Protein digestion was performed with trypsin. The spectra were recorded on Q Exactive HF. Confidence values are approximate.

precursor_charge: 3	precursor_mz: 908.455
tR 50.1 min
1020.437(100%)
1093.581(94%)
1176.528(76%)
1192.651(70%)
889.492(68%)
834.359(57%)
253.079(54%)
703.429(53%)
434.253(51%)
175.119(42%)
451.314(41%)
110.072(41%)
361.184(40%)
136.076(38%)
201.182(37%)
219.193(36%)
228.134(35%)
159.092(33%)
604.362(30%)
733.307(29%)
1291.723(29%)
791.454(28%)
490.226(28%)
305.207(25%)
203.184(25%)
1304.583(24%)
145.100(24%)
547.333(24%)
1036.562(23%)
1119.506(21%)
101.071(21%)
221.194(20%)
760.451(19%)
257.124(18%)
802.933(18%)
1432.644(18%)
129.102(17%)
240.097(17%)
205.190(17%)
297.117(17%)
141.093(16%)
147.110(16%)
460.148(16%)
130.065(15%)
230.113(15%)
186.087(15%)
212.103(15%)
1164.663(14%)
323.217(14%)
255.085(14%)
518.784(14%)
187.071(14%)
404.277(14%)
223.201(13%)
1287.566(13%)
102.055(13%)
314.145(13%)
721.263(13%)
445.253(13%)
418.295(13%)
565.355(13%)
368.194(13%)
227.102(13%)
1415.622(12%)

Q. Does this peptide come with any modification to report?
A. Yes. Modification entry: an iTRAQ 8-plex tag on the N-terminus.

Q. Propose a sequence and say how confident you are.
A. [+304.2054]-ELGVGEFGVVQQGVWTNEEGER, probability 99%

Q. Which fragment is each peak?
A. immonium Q (101.071), immonium E (102.055), immonium W (159.092), y1 (175.119), int. QG (186.087), int. GE (187.071), int. VQ (228.134), int. QQ (257.124), int. QQG (314.145), y3 (361.184), b1 (434.253), y4 (490.226), b3 (604.362), b4 (703.429), y6 (733.307), b5 (760.451), y7 (834.359), b6 (889.492), y8 (1020.437), b7 (1036.562), b8 (1093.581), y9 (1119.506), a9 (1164.663), y10 (1176.528), b9 (1192.651), y11-NH3 (1287.566), b10 (1291.723), y11 (1304.583), y12-NH3 (1415.622), y12 (1432.644)

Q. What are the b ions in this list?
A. b1, b3, b4, b5, b6, b7, b8, b9 and b10.

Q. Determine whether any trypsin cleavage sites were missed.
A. None were missed.

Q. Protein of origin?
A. non-specific protein-tyrosine kinase (C7M84_017706, A0A423SJJ2), residues 121 to 142.

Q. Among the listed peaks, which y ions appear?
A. y1, y3, y4, y6, y7, y8, y9, y10, y11 and y12.